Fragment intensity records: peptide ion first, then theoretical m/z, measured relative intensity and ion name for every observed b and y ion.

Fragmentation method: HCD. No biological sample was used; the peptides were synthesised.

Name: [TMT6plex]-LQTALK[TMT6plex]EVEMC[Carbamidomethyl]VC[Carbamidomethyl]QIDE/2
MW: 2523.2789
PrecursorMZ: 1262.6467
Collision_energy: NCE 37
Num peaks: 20
148.060 2 y1
263.087 8 y2
343.254 45 b1
471.313 36 b2
572.361 20 b3
643.398 34 b4
671.429 31 b8²⁺
735.950 100 b9²⁺
756.482 24 b5
801.470 57 b10²⁺
881.486 96 b11²⁺
931.020 38 b12²⁺
1011.035 24 b13²⁺
1075.065 22 b14²⁺
1113.740 10 b6
1131.607 7 b15²⁺
1189.120 7 b16²⁺
1242.782 11 b7
1341.851 8 b8
1470.893 9 b9

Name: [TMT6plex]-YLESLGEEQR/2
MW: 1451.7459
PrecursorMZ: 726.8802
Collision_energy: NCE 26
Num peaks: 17
175.119 22 y1
303.178 100 y2
393.234 35 b1
432.220 31 y3
506.318 19 b2
618.284 16 y5
635.360 45 b3
722.392 16 b4
731.368 11 y6
818.400 38 y7
835.476 24 b5
892.498 6 b6
947.443 24 y8
1021.540 49 b7
1060.527 36 y9
1150.583 83 b8
1278.641 15 b9

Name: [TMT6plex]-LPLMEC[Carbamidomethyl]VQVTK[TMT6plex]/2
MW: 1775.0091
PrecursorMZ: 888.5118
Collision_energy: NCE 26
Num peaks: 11
343.254 100 b1
376.276 20 y1
440.307 4 b2
477.323 29 y2
553.391 11 b3
576.392 15 y3
684.432 9 b4
704.450 21 y4
717.388 23 y10²⁺
803.519 8 y5
813.474 10 b5